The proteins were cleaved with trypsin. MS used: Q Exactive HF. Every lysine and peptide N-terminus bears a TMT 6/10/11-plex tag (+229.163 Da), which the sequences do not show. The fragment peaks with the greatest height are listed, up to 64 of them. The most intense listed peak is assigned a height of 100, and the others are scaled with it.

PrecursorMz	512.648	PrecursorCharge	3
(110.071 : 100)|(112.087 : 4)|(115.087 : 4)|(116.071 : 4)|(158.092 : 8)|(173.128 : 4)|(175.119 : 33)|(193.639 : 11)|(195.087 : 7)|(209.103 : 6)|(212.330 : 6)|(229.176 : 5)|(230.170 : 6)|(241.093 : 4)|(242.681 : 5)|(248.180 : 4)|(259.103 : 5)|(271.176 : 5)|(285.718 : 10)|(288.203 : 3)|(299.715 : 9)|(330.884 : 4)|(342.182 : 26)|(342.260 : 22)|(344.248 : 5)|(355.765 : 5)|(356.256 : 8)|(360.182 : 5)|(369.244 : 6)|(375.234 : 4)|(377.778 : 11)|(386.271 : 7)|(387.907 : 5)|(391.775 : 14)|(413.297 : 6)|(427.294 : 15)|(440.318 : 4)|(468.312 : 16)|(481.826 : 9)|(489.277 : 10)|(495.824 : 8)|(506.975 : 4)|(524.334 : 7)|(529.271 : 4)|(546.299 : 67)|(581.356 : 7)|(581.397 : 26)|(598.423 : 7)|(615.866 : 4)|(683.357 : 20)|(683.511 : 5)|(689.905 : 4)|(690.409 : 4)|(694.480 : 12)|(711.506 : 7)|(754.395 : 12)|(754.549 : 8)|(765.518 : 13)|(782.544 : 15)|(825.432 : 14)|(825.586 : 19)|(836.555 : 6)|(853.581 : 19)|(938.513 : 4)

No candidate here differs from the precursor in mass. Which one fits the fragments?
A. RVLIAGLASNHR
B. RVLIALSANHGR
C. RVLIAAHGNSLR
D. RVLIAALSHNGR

The answer is C, RVLIAAHGNSLR. In terms of matched b and y ions, the counts are 12 for A, 12 for B, 23 for C and 16 for D.

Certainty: confident
Ions assigned:
m/z 175.12: y(1)+
m/z 288.20: y(2)+
m/z 375.23: y(3)+
m/z 489.28: y(4)+
m/z 546.30: y(5)+
m/z 683.36: y(6)+
m/z 342.18: y(6)++
m/z 754.40: y(7)+
m/z 825.43: y(8)+
m/z 938.51: y(9)+
m/z 386.27: b(1)+
m/z 193.64: b(1)++
m/z 598.42: b(3)+
m/z 299.72: b(3)++
m/z 711.51: b(4)+
m/z 356.26: b(4)++
m/z 782.54: b(5)+
m/z 391.78: b(5)++
m/z 853.58: b(6)+
m/z 427.29: b(6)++
m/z 495.82: b(7)++
m/z 524.33: b(8)++
m/z 581.36: b(9)++
m/z 158.09: y(1)-NH3+
m/z 271.18: y(2)-NH3+
m/z 529.27: y(5)-NH3+
m/z 468.31: b(2)-NH3+
m/z 581.40: b(3)-NH3+
m/z 694.48: b(4)-NH3+
m/z 765.52: b(5)-NH3+
m/z 836.56: b(6)-NH3+
m/z 615.87: b(10)-H2O++
m/z 683.51: a(4)+
m/z 754.55: a(5)+
m/z 825.59: a(6)+
m/z 506.98: p-NH3+++
m/z 195.09: int. HG
m/z 209.10: int. AH
m/z 241.09: int. GNS-H2O
m/z 259.10: int. GNS
m/z 110.07: imm H
m/z 112.09: imm R-NH3
m/z 230.17: intact tag